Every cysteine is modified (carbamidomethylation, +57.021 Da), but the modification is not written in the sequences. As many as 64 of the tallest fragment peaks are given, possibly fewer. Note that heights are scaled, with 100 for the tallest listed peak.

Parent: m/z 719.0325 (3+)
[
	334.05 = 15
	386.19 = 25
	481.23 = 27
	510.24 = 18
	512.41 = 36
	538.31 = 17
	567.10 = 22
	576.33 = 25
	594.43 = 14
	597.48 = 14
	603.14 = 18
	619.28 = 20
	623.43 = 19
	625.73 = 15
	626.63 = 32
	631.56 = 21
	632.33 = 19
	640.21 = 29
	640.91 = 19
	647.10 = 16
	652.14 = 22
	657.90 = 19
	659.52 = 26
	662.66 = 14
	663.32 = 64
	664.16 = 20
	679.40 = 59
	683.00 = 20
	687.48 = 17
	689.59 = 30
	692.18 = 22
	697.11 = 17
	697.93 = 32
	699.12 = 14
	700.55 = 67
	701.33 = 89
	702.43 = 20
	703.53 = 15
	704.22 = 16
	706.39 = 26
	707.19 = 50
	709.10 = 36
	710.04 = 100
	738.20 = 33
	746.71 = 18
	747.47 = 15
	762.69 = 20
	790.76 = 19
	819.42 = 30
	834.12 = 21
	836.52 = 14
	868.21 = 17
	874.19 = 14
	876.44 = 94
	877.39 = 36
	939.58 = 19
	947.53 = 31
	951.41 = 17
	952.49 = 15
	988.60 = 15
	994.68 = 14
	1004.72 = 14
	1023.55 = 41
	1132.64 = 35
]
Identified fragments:
- 576.33: y5
- 663.32: y6
- 819.42: y8
- 876.44: y9
- 1023.55: y10
- 512.41: y10++
- 1132.64: b9
- 567.10: b9++
- 790.76: b14++
- 834.12: b15++
- 947.53: b17++
- 664.16: y6 isotope
- 877.39: y9 isotope
Ranked matches:
#1 KVIDQFNTWFGGVSSVQDK 99%
Modifications: none
Theoretical neutral mass: 2154.0746 Da
Error: +0.5 ppm
Bonds covered: 7 of 18
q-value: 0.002
Termini: one end was not made by the enzyme

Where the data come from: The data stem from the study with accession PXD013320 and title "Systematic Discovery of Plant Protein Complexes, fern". The sample was sourced from Ceratopteris richardii. Conditions of this sample: run type: fraction series; material: frond extract; extract: native extract, size exclusion chromatography. Protease: trypsin. Instrument = Orbitrap Fusion. Low-resolution MS/MS; allow 0.5 m/z on fragment masses.